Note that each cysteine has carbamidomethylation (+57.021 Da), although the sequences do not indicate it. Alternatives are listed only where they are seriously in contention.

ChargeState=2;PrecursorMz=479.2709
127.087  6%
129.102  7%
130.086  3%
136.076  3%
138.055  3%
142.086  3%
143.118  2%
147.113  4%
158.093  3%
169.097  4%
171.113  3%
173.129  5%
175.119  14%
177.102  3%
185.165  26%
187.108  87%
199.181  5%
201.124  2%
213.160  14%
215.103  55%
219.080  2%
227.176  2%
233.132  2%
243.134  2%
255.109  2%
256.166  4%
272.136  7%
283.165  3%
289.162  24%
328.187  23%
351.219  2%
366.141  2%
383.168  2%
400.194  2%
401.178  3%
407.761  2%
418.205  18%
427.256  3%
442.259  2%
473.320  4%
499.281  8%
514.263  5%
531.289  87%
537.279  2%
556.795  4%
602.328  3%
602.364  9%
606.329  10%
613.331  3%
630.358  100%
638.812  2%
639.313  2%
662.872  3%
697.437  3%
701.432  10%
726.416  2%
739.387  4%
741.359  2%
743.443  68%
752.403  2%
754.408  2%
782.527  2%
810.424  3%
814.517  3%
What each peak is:
* 175.12 = y1 +R
* 289.16 = y2 +N
* 418.21 = y3 +E
* 531.29 = y4 +L
* 630.36 = y5 +V
* 743.44 = y6 +I
* 215.10 = b2 +DV
* 328.19 = b3 +I
* 427.26 = b4 +V
* 158.09 = y1-NH3
* 272.14 = y2-NH3
* 400.19 = y3-H2O
* 401.18 = y3-NH3
* 514.26 = y4-NH3
* 613.33 = y5-NH3
* 726.42 = y6-NH3
* 187.11 = a2
* 185.17 = int(VI-CO)
* 213.16 = int(VI)
* 243.13 = int(LE)
Hits: {"DVIVLENR": "99%"}
Molecular formula: C41H72N12O14
Calculated mass: 956.5291 Da
Mass error: -1.9 ppm
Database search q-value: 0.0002
Observed mass: 956.527 Da

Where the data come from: Organisms in this study: Sulfurospirillum multivorans and Sulfurospirillum cavolei NBRC 109482. Cells lysed by bead mill; crude extract run briefly into SDS gel, band excised, reduced, alkylated, trypsin digested, ZipTip desalted; nano-LC C18 90 min gradient, Orbitrap Fusion DDA with HCD. Sample conditions: material: cells; extract: crude extract, short SDS gel cleanup. Protein cleavage by trypsin. These are HCD spectra acquired on Orbitrap Fusion.